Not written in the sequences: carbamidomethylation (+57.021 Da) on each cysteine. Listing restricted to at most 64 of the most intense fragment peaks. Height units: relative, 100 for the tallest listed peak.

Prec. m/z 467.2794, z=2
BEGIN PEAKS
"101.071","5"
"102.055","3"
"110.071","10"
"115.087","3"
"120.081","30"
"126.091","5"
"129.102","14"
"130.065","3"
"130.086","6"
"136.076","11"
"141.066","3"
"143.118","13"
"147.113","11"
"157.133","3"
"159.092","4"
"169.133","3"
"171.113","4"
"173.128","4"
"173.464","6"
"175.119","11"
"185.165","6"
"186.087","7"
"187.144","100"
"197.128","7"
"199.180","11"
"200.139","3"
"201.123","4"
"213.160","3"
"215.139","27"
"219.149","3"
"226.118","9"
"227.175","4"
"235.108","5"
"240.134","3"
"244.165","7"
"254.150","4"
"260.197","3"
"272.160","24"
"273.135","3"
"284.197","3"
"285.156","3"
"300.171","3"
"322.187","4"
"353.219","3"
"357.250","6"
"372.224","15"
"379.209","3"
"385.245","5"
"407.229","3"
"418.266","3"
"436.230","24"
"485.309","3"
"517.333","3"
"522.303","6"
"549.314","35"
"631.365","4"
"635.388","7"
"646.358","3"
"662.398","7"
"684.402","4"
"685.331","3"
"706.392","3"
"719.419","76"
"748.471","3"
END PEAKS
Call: TIGLIGFGR (confidence 50%); TLGLIGFGR (confidence 50%)
Mass alone cannot separate the I and L versions.
Precursor neutral mass: 932.544 Da
Peak assignments for the leading candidate: 187.144 a2, 719.419 y7, 549.314 y5, 120.081 immonium F, 215.139 b2, 272.160 b3, 436.230 y4, 143.118 int. IG-CO, 175.119 y1, 199.180 int. LI-CO, 244.165 a3, 662.398 y6, 197.128 b2-H2O, 357.250 a4, 385.245 b4, 171.113 int. IG, 684.402 b7-H2O, 227.175 int. LI, 254.150 b3-H2O, 284.197 int. IGL, 379.209 y3

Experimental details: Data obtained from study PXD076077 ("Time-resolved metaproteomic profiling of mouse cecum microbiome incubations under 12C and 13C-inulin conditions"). enzyme=trypsin. Peptides were fragmented with HCD and the spectra were recorded on Orbitrap Fusion.